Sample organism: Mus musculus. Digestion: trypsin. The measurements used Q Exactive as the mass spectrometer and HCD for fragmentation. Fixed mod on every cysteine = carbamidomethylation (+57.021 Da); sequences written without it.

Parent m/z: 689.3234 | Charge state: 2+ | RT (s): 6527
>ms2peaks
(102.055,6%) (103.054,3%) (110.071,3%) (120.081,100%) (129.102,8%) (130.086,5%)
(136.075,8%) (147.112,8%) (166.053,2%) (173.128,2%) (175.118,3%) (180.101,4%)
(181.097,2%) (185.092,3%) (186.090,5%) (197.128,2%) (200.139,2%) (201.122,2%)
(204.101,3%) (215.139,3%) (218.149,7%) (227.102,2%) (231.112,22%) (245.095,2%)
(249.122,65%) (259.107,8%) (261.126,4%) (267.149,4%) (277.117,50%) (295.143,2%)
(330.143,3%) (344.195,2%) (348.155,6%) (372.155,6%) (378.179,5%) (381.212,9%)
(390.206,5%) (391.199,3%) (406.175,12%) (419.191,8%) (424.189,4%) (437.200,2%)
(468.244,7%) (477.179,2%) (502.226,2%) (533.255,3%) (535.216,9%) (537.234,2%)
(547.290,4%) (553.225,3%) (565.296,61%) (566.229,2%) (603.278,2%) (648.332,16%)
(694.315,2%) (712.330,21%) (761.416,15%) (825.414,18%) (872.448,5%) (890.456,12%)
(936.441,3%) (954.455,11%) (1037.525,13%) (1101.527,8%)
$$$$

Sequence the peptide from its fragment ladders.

The precursor m/z of 689.3234 at charge 2+ translates to a neutral mass of 1376.632 Da.

The y series is read from the C-terminus and starts from water plus a proton (19.018):
y1 147.112: +128.094 = K
y2 218.149: +71.037 = A
y3 381.212: +163.063 = Y
y4 468.244: +87.032 = S
y5 565.296: +97.052 = P
y6 712.330: +147.034 = M(+15.99)
y7 825.414: +113.084 = L/I
y8 954.455: +129.041 = E
y9 1101.527: +147.072 = F
Last y -> MH+ (whole peptide): 276.11 = a gap that fits E + F (order open)

For the b series, read from the N-terminus and start from a proton (1.007):
b2 277.117: +276.110 = a gap that fits E + F (order open)
b3 424.189: +147.072 = F
b4 553.225: +129.036 = E

So far the sequence reads <276.110>FELM[Oxidation]PSYAK, with masses in place of the unread parts. Mass does not tell L from I, so L stands for either.

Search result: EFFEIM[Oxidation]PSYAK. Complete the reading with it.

276.110 Da is EF, whose residues add up to 276.111.
Calculated mass 1376.632 Da; observed 1376.632 Da.

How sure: 99%
Fragment assignments:
* 147.112 = y1
* 218.149 = y2
* 381.212 = y3
* 468.244 = y4
* 565.296 = y5
* 712.330 = y6
* 825.414 = y7
* 954.455 = y8
* 1101.527 = y9
* 277.117 = b2
* 424.189 = b3
* 553.225 = b4
* 129.102 = y1-H2O
* 130.086 = y1-NH3
* 200.139 = y2-H2O
* 201.122 = y2-NH3
* 547.290 = y5-H2O
* 648.332 = y6-CH4SO
* 694.315 = y6-H2O
* 348.155 = y6-NH3 2+
* 761.416 = y7-CH4SO
* 890.456 = y8-CH4SO
* 936.441 = y8-H2O
* 1037.525 = y9-CH4SO
* 259.107 = b2-H2O
* 406.175 = b3-H2O
* 535.216 = b4-H2O
* 102.055 = a1
* 249.122 = a2
* 185.092 = int PS
* 245.095 = int M[Oxidation]P
* 261.126 = int IM[Oxidation]
* 267.149 = int FF-CO
* 295.143 = int FF
* 419.191 = int PSYA
* 537.234 = int FEIM[Oxidation]
* 120.081 = immonium F
* 136.075 = immonium Y